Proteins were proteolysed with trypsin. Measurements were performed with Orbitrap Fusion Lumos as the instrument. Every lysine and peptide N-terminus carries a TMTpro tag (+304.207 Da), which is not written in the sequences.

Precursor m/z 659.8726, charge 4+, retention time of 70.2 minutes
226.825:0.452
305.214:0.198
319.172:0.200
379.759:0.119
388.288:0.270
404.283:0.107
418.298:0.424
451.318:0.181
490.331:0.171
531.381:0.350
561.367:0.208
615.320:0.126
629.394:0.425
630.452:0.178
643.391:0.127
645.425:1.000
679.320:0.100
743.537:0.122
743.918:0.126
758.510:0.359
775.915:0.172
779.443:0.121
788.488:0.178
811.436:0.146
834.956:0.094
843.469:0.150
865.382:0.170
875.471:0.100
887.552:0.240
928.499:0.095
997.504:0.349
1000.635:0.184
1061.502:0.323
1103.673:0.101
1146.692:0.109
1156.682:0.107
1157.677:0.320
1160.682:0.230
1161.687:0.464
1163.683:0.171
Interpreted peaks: y6 (679.32); y8 +AD (865.38); y10 +PV (1061.50); y12(2+) +GK (775.92); y13(2+) +A (811.44); y14(2+) +Q (875.47); b1 +L (418.30); b2 +L (531.38); b3 +N (645.43); b4 +L (758.51); b5 +E (887.55); b9(2+) (788.49); y6-CH4SO (615.32); y10-CH4SO (997.50); y12-CH4SO(2+) (743.92); y14-CH4SO(2+) (843.47); internal AGK (561.37); tag ion (305.21)
Top hit: LLNLEQAGKPVADAASM[Oxidation]QR (0.99)
Modifications: oxidation on M17; Molecular formula: C101[13C]14H196N28[15N]4O35S; Mass error: +0.0 ppm; Explained intensity: 52%; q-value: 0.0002; Neutral mass: 2635.461 Da; Order not fixed by the main ion series: G8-K9, P10-V11, A12-D13, A14-R19